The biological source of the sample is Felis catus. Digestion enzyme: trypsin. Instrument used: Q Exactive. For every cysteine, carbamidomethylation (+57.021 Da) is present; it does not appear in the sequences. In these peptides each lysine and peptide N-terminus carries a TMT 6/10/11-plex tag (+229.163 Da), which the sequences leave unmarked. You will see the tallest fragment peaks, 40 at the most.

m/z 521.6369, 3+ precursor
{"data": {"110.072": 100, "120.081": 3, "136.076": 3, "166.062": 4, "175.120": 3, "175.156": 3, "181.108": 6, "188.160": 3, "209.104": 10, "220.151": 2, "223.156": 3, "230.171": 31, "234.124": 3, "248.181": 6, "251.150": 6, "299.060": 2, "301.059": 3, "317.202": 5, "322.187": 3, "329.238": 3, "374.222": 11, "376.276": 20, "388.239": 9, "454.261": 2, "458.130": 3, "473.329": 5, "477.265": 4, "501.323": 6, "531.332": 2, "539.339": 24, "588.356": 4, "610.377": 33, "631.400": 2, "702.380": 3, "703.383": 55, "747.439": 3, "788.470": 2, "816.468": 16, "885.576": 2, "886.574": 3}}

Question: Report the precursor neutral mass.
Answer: The calculation (m/z − 1.00728) × 3 returns 1561.889 Da.

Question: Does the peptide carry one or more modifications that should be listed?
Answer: Nope.

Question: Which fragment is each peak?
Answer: {"110.07": "imm(H)", "136.08": "imm(Y)", "181.11": "int. HA-CO", "209.10": "int. HA", "223.16": "int. LH-CO", "230.17": "tag ion", "251.15": "int. LH", "317.20": "b1", "322.19": "int. LHA", "374.22": "y4²⁺", "376.28": "y1", "388.24": "b2", "473.33": "a3", "477.27": "b7²⁺", "501.32": "b3", "539.34": "y2", "588.36": "b4", "610.38": "y3", "703.38": "b5", "747.44": "y4", "788.47": "a6", "816.47": "b6"}

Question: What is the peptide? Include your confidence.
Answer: SALSDLHAYK - 99%

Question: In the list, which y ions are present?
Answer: y1, y2, y3 and y4.